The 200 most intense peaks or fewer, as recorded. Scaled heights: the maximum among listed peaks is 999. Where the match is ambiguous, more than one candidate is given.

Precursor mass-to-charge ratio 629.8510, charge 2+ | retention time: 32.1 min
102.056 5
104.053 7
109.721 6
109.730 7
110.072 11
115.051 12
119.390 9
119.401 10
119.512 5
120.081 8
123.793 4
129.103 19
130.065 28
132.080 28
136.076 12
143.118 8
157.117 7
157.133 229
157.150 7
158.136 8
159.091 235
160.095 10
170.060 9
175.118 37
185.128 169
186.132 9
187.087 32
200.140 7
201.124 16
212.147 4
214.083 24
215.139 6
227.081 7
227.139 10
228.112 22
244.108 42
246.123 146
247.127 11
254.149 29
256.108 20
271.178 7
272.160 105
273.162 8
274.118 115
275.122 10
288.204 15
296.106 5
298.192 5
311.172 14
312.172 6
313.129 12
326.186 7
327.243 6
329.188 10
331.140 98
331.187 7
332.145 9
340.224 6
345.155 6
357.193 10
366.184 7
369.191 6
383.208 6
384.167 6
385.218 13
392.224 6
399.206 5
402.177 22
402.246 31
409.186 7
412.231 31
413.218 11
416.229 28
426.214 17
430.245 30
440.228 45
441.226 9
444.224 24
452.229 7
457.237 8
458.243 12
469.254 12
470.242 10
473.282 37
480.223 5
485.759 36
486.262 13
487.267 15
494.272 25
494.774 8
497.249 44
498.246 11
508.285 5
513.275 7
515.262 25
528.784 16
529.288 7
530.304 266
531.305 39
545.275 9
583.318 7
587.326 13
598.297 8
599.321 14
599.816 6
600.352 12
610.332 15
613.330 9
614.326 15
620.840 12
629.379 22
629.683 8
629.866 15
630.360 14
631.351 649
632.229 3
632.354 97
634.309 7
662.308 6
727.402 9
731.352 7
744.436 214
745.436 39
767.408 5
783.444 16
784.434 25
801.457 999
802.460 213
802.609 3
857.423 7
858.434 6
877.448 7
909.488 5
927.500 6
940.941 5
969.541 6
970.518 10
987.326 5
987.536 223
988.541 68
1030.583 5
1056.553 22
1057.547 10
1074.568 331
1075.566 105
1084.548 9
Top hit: ALSWGITGANLR
Reliability: 0.99
Error: +3.6 ppm | Share of listed intensity explained: 74% | Bond coverage: 9 of 11 | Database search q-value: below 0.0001 | Source protein: NADH-quinone oxidoreductase subunit D (nuoD, B2ULZ0) | Residues: 234-245 | Taxon: Akkermansia muciniphila | Observed mass: 1257.687 Da | Residues whose order the peaks leave open: A1-L2, I6-T7
Ion assignments: 157.13 = a2, 158.14 = a2 M+1, 159.09 = imm W, 160.10 = imm W M+1, 175.12 = y1, 185.13 = b2, 186.13 = b2 M+1, 201.12 = int LS, 215.14 = int IT, 244.11 = int WG, 246.12 = int SW-CO, 247.13 = int SW-CO M+1, 254.15 = b3-H2O, 256.11 = int SW-H2O, 271.18 = y2-NH3, 272.16 = b3, 273.16 = b3 M+1, 274.12 = int SW, 275.12 = int SW M+1, 288.20 = y2, 313.13 = int SWG-H2O, 331.14 = int SWG, 332.15 = int SWG M+1, 357.19 = int WGI, 385.22 = y3-NH3, 392.22 = y8-H2O 2+, 402.25 = y3, 430.25 = a4, 440.23 = b4-H2O, 444.22 = int LSWG, 458.24 = b4, 473.28 = y4, 485.76 = y9-NH3 2+, 486.26 = y9-NH3 2+ M+1, 487.27 = a5, 494.27 = y9 2+, 494.77 = y9 2+ M+1, 497.25 = b5-H2O, 513.28 = y5-NH3, 515.26 = b5, 528.78 = y10-H2O 2+, 529.29 = y10-H2O 2+ M+1, 530.30 = y5, 531.31 = y5 M+1, 610.33 = b6-H2O, 614.33 = y6-NH3, 620.84 = precursor-H2O 2+, 744.44 = y7, 745.44 = y7 M+1, 783.44 = y8-H2O, 784.43 = y8-NH3, 801.46 = y8, 802.46 = y8 M+1, 970.52 = y9-NH3, 987.54 = y9, 988.54 = y9 M+1, 1056.55 = y10-H2O, 1057.55 = y10-H2O M+1, 1074.57 = y10, 1075.57 = y10 M+1

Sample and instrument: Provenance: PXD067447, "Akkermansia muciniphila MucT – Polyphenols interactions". The sample analysed here came from Akkermansia muciniphila ATCC BAA-835. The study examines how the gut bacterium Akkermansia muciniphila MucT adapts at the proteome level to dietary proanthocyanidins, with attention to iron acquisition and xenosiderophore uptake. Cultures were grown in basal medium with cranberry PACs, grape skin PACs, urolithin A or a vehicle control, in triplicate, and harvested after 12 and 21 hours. Proteins were subjected to digestion with trypsin. Acquired on Orbitrap Exploris 480 with HCD.